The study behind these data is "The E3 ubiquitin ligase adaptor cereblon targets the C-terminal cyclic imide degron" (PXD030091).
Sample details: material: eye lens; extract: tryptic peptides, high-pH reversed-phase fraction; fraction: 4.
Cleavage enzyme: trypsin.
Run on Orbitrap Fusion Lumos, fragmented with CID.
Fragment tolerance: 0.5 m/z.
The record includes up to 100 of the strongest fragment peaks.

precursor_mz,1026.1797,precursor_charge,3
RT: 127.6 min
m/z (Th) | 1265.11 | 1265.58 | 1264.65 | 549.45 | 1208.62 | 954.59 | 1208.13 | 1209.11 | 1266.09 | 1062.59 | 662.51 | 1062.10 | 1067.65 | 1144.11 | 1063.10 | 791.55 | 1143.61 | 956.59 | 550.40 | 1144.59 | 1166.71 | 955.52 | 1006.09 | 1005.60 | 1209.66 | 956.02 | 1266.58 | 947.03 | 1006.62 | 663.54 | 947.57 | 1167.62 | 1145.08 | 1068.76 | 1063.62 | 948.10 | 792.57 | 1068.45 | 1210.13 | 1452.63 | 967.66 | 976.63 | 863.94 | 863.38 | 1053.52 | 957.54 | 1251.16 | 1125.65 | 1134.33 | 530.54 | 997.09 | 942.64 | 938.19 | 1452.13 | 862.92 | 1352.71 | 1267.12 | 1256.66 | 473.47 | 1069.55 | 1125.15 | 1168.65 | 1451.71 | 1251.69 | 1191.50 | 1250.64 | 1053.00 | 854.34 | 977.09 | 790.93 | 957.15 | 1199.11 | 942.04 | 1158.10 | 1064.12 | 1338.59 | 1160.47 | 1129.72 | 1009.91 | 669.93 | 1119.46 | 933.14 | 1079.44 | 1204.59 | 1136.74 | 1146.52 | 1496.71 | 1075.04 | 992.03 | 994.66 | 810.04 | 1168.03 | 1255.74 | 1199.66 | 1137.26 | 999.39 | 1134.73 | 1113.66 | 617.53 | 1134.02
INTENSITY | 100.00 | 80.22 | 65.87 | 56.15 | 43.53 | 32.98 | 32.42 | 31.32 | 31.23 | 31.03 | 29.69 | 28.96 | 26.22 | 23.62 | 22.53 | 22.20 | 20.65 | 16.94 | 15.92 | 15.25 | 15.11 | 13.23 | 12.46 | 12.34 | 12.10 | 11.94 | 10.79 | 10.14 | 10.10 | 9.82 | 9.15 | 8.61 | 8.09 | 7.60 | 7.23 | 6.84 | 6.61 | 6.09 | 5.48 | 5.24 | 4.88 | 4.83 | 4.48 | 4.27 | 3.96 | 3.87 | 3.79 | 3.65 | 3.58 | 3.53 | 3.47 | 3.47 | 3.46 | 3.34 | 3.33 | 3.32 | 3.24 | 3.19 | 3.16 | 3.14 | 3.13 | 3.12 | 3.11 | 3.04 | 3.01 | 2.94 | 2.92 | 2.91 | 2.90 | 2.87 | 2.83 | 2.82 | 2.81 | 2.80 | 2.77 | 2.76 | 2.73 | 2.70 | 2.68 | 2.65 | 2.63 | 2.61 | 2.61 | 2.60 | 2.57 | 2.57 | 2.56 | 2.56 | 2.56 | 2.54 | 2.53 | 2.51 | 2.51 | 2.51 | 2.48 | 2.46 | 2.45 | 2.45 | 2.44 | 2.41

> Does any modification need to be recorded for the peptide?
No modification to report.

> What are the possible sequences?
FHFNEIHSLNVLEGSWVLYELPNYR
Conf.: secure, 99%

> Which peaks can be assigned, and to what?
y4 at 549.45, y5 at 662.51, y6 at 791.55, y7 at 954.59, y8 at 1067.65, y9 at 1166.71, y16 2+ at 976.63, b9 at 1125.65, b16 2+ at 956.02, b17 2+ at 1005.60, b18 2+ at 1062.10, b19 2+ at 1143.61, b20 2+ at 1208.13, b21 2+ at 1265.11, b16-H2O 2+ at 947.03, y4 isotope at 550.40, y5 isotope at 663.54, y6 isotope at 792.57, y7 isotope at 955.52, y8 isotope at 1068.45, y9 isotope at 1167.62

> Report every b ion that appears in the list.
b9, b16, b17, b18, b19, b20 and b21.

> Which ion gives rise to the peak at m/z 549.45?
The ion y4 gives the peak at m/z 549.45; it corresponds to the last 4 residues (PNYR), charge 1+.